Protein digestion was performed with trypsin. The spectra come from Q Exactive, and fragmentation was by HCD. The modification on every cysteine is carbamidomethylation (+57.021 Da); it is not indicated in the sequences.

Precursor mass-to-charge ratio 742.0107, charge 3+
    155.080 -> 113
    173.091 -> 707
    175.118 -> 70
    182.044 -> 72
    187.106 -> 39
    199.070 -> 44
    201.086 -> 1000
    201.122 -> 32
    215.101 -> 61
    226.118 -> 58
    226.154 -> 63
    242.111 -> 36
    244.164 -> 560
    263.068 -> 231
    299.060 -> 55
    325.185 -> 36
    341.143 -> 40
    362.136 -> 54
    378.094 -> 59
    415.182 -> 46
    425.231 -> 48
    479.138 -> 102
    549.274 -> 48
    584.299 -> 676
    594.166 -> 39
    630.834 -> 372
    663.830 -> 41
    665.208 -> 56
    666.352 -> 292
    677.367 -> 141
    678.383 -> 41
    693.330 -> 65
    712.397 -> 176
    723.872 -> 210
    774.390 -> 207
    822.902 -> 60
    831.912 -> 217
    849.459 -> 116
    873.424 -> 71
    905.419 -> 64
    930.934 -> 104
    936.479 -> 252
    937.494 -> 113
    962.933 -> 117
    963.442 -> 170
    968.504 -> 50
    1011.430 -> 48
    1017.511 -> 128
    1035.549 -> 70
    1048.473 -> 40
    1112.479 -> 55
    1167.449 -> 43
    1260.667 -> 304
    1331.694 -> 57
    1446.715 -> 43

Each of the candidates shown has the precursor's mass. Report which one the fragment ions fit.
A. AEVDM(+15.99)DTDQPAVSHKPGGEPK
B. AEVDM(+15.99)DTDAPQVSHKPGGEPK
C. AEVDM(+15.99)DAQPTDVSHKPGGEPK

B, i.e. AEVDM(+15.99)DTDAPQVSHKPGGEPK.

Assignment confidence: very strong
Fragment matches: 155.080 (internal PG); 173.091 (a2); 187.106 (y3^2); 201.086 (b2); 215.101 (internal VD); 226.118 (internal PQ); 226.154 (y2-H2O); 244.164 (y2); 263.068 (internal DM(+15.99)); 325.185 (internal PQV); 341.143 (internal PGGE); 362.136 (internal VDM(+15.99)); 378.094 (internal DM(+15.99)D); 415.182 (b4); 425.231 (y8^2); 479.138 (internal DM(+15.99)DT); 549.274 (internal PQVSH); 584.299 (y6); 630.834 (y12^2); 666.352 (y13^2); 677.367 (internal PQVSHK); 712.397 (y7); 723.872 (y14^2); 774.390 (y15^2); 822.902 (y16-H2O^2); 831.912 (y16^2); 849.459 (y8); 873.424 (y17-CH4SO^2); 905.419 (y17^2); 930.934 (y18-CH4SO^2); 936.479 (y9); 962.933 (y18^2); 963.442 (y18^2 M+1); 1035.549 (y10); 1260.667 (y12); 1331.694 (y13); 1446.715 (y14)